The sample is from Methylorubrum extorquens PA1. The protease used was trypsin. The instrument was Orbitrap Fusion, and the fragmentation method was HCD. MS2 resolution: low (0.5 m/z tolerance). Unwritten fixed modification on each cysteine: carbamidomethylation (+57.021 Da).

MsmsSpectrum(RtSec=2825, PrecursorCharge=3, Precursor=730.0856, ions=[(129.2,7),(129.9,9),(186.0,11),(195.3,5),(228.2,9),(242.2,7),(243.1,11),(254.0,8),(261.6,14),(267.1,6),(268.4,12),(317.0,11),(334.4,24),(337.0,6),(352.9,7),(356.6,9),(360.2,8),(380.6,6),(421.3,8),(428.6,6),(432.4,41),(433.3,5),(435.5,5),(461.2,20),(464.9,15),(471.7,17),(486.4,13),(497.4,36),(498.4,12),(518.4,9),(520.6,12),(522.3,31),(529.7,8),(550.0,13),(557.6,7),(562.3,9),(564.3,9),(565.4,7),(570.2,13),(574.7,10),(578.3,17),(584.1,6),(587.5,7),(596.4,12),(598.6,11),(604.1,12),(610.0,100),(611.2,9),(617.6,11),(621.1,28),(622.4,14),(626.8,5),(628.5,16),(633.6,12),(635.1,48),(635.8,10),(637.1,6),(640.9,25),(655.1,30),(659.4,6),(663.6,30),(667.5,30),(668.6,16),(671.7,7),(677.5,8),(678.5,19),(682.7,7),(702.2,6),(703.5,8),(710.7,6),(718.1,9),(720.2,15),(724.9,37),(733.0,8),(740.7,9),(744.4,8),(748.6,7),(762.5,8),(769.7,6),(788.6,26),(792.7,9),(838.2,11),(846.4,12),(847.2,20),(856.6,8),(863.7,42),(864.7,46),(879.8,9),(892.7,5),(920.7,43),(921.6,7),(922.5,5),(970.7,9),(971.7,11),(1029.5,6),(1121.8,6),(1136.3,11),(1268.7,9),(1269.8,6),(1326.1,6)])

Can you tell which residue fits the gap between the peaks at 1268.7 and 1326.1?
The residue matching the gap of 57.4 is glycine (G), residue mass 57.0.

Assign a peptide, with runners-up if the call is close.
TGKRPAVFLANLGPVAVHNAR
Probability: 0.99
Alternatives: none found

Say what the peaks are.
y3+: 360.2
y4+: 497.4
y5+: 596.4
y6+: 667.5
y6++: 334.4
y8+: 863.7
y8++: 432.4
y9+: 920.7
y9++: 461.2
y11++: 574.7
y12++: 610.0
b7+: 710.7
b9+: 970.7
b12+: 1268.7
b13+: 1326.1
b13++: 663.6
y2-H2O+: 228.2
y7-H2O+: 748.6
b12++ or y18+++: 635.1
y4+ M+1: 498.4
y6+ M+1: 668.6
y9+ M+1: 921.6
b12+ M+1: 1269.8

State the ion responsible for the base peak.
Peak at m/z 610.0, assigned y12++: the last 12 residues (ANLGPVAVHNAR), charge 2+.

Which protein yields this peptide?
Methylmalonyl-CoA beta subunit (mcmB, A0A2N9ARV5), residues 504 to 524 (not unique: other genes encoding it, 1).

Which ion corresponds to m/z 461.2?
Ion: y9++. m/z: 461.2. Corresponds to the last 9 residues (GPVAVHNAR), charge 2+.

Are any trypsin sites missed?
1, C-terminal to K3.